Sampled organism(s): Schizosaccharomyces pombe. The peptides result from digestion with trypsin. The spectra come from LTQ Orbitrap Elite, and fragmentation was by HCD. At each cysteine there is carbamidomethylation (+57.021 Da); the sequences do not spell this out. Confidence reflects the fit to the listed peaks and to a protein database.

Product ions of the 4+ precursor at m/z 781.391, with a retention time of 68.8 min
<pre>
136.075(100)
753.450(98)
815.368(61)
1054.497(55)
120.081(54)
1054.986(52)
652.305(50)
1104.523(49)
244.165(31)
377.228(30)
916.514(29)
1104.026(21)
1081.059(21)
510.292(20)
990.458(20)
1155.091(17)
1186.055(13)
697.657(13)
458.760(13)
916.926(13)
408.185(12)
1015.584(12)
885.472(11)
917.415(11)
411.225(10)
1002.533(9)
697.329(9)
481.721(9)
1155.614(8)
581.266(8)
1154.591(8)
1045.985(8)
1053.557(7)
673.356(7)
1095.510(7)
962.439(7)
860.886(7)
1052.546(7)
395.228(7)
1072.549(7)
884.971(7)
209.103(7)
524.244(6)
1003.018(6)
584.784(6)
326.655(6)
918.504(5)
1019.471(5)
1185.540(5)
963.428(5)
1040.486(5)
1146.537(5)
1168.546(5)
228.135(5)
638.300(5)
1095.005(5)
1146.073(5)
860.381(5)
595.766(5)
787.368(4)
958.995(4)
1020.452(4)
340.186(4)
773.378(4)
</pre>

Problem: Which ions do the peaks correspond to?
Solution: Imm-F 120.08, Imm-Y 136.08, b2 209.10, internal QV 228.14, y2 244.17, b7++ 326.66, internal PEL 340.19, y7++ 377.23, b8++ 408.19, internal PELA 411.23, y8++ 458.76, b9++ 481.72, internal PELAV 510.29, b5 524.24, b6 581.27, b7 652.31, y7 753.45, a8 787.37, b8 815.37, b16++ 860.38, b16++ M+1 860.89, y15++ 884.97, y15++ M+1 885.47, y8 916.51, b17++ 916.93, b9 962.44, b18++ 990.46, y9 1015.58, b19-NH3++ 1045.99, y18++ 1052.55, b19++ 1054.50, y19-NH3++ 1072.55, y19++ 1081.06, b20-H2O++ 1095.01, b20-NH3++ 1095.51, b20++ 1104.03, b20++ M+1 1104.52, y20-NH3++ 1146.07, y20++ 1154.59, y20++ M+1 1155.09, b21++ 1185.54

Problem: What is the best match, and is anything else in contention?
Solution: HASIDGAYFGTSFPHMLFQVYPELAVPK (high)